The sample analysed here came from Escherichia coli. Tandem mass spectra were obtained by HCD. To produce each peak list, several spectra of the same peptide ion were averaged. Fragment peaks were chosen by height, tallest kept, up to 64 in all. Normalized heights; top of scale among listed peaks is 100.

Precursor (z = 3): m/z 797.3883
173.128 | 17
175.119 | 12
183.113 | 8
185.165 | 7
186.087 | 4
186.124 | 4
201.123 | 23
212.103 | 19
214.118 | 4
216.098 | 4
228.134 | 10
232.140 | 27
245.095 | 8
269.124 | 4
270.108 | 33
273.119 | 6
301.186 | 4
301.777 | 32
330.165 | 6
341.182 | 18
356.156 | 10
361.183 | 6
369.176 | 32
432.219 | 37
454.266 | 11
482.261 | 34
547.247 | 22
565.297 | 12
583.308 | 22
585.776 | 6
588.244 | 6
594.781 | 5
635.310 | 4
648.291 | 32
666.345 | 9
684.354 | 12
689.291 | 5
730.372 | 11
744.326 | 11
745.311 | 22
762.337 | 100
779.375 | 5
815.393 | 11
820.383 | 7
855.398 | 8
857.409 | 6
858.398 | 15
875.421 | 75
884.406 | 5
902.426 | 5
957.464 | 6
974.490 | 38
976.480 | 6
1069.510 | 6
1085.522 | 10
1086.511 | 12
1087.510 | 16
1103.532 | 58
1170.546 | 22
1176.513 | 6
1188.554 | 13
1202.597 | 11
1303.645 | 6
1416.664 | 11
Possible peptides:
- PGDVLTTMSGQTVEVLNTDAEGR (0.99)
Modified residues: none | Chemical formula: C98H164N28O39S | Calculated monoisotopic mass: 2389.1431 Da | Matched intensity: 84% | Backbone bonds with an ion: 19 of 22 | From protein: Cytosol aminopeptidase (pepA, P68767) | Position in protein: 334-356 | Protein's organism: Escherichia coli
Labelled peaks:
ion	m/z
int. TV-CO	173.128
y1+	175.119
int. TV-H2O	183.113
int. GQ	186.087
int. TV	201.123
int. NT	216.098
int. LN	228.134
y2+	232.140
b3+	270.108
int. SGQ	273.119
int. TVE	330.165
a4+	341.182
y3+	361.183
b4+	369.176
y4+	432.219
a5+	454.266
b5+	482.261
y5+	547.247
b6-H2O+	565.297
b6+	583.308
y6+	648.291
b7-H2O+	666.345
b7+	684.354
y7-H2O+	744.326
y7-NH3+	745.311
y7+	762.337
y15-H2O++	779.375
b8+	815.393
y8-H2O+	857.409
y8-NH3+	858.398
y8+	875.421
b9+	902.426
y9-NH3+	957.464
y9+	974.490
y10-H2O+	1085.522
y10-NH3+	1086.511
b11+	1087.510
y10+	1103.532
b12-H2O+	1170.546
b12+	1188.554
y11+	1202.597
y12+	1303.645
b14+	1416.664